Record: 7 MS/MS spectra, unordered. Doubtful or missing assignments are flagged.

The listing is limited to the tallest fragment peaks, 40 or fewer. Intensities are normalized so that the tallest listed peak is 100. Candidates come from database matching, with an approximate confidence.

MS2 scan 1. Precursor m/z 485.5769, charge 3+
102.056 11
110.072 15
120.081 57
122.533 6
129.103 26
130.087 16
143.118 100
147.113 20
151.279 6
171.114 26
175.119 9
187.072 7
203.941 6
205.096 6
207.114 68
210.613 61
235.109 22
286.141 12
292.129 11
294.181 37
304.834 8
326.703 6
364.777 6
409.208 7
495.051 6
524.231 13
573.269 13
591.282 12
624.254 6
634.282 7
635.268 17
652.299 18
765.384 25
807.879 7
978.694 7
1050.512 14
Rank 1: AVSFGEVLQDDFK
Probability correct: 0.99
Next best: none
Precursor error: -0.0 ppm
Matched intensity: 79%
Neutral mass: 1453.709 Da
Fragment annotation:
mz,ion
147.113,y1
294.181,y2
409.208,y3
524.231,y4
652.299,y5
765.384,y6
1050.512,y9
171.114,b2
591.282,b6
129.103,y1-H2O
130.087,y1-NH3
634.282,y5-H2O
635.268,y5-NH3
573.269,b6-H2O
143.118,a2
187.072,internal GE
205.096,internal FG
207.114,internal SF-CO
235.109,internal SF
286.141,internal GEV
292.129,internal SFG
102.056,Imm-E
120.081,Imm-F

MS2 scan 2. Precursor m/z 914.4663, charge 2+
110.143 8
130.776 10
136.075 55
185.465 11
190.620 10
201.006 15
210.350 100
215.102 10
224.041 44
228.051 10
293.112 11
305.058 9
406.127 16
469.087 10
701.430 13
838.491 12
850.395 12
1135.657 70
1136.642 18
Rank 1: VDYEGEPLSHSTPIRK
Probability correct: 0.90
Next best: none
Precursor error: +1.0 ppm
Matched intensity: 36%
Neutral mass: 1826.918 Da
Fragment annotation:
mz,ion
701.430,y6
838.491,y7
1135.657,y10
215.102,b2
136.075,Imm-Y

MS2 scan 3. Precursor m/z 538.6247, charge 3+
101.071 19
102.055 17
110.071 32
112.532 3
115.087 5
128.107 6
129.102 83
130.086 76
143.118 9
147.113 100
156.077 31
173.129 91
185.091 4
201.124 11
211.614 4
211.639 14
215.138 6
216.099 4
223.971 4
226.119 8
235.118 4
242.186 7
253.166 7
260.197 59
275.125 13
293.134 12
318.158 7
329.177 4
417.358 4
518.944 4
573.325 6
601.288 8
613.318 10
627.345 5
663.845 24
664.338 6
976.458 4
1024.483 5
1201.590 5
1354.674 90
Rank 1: LRELDRNGSPSEIK
Probability correct: 0.90
Next best: none
Precursor error: -0.6 ppm
Matched intensity: 57%
Neutral mass: 1612.852 Da
Fragment annotation:
mz,ion
147.113,y1
260.197,y2
573.325,y5
627.345,b5
613.318,b11++
1354.674,b12
129.102,y1-H2O
130.086,y1-NH3
242.186,y2-H2O
253.166,b2-NH3
185.091,internal SP
102.055,Imm-E

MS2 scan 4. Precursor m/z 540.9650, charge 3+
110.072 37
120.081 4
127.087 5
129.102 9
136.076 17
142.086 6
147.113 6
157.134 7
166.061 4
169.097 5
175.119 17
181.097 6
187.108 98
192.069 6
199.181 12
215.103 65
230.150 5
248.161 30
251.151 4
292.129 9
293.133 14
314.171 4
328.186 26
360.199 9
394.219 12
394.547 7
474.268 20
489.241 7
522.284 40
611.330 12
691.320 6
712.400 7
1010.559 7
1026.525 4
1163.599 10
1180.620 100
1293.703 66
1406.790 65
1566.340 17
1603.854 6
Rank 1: DVLIHGLIRDEQGR
Probability correct: 0.99
Next best: none
Precursor error: -0.7 ppm
Matched intensity: 69%
Neutral mass: 1619.873 Da
Fragment annotation:
mz,ion
175.119,y1
360.199,y3
489.241,y4
522.284,y9++
1180.620,y10
1293.703,y11
1406.790,y12
215.103,b2
328.186,b3
1026.525,y9-NH3
1163.599,y10-NH3
187.108,a2
251.151,internal IH
110.072,Imm-H

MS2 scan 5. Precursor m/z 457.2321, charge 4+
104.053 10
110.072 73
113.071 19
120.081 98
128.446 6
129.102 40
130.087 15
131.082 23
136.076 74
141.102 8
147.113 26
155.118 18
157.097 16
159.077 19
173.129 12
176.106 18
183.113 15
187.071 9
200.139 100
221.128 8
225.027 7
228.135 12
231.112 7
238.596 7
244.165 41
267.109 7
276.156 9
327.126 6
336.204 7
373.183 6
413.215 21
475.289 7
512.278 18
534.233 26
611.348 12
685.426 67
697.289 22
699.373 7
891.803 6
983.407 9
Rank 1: QGIHDYIADTTVVHEK
Probability correct: 0.90
Next best: none
Precursor error: -0.7 ppm
Matched intensity: 38%
Neutral mass: 1824.899 Da
Fragment annotation:
mz,ion
147.113,y1
276.156,y2
413.215,y3
512.278,y4
611.348,y5
129.102,y1-H2O
130.087,y1-NH3
534.233,b5-NH3
697.289,b6-NH3
336.204,internal VVH
110.072,Imm-H
136.076,Imm-Y

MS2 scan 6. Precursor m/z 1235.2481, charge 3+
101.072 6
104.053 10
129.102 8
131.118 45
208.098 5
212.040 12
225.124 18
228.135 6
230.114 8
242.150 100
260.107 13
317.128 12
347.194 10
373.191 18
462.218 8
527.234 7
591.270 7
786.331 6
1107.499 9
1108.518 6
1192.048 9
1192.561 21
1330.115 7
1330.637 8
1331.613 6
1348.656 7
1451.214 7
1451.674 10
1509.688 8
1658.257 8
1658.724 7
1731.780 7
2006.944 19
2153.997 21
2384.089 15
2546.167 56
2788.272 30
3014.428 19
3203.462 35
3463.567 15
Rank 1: LQMQGMNLELYTQFSGQDEAALKEQMKEDAEK
Probability correct: 0.90
Next best: none
Precursor error: +0.2 ppm
Matched intensity: 69%
Neutral mass: 3702.722 Da
Fragment annotation:
mz,ion
347.194,y3
462.218,y4
591.270,y5
1107.499,y9
1348.656,y11
2006.944,y18
2153.997,y19
1192.048,y21++
2546.167,y22
1330.115,y23++
2788.272,y24
1451.214,y25++
3203.462,y28
1731.780,y30++
242.150,b2
373.191,b3
129.102,y1-H2O
225.124,b2-NH3
786.331,b7-NH3
228.135,internal NL
230.114,internal TQ
260.107,internal QM
317.128,internal MQG
101.072,Imm-Q
104.053,Imm-M

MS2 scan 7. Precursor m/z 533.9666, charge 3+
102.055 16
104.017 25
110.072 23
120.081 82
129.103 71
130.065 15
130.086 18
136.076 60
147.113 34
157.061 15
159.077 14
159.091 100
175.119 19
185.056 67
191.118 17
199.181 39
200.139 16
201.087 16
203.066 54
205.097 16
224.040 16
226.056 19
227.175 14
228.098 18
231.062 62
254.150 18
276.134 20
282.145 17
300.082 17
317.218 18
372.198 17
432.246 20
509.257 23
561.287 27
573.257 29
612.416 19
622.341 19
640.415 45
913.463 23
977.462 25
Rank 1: RLIVSAWNVGEIDK
Probability correct: 0.60
Next best: none of these, 0.40
Neutral mass: 1598.878 Da
Fragment annotation:
mz,ion
147.113,y1
561.287,y5
640.415,b6
129.103,y1-H2O
130.086,y1-NH3
612.416,a6
102.055,Imm-E
159.091,Imm-W

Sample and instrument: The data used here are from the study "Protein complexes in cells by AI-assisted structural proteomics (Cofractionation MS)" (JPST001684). The sample analysed here came from Bacillus subtilis subsp. subtilis str. 168. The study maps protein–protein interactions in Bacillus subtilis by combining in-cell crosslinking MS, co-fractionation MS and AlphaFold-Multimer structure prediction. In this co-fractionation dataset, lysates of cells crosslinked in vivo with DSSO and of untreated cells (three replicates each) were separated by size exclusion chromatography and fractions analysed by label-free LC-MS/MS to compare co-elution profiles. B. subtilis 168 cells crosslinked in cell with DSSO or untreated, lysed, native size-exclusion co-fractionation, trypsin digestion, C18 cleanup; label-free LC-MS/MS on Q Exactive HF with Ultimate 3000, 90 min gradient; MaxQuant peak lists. The digestion used trypsin.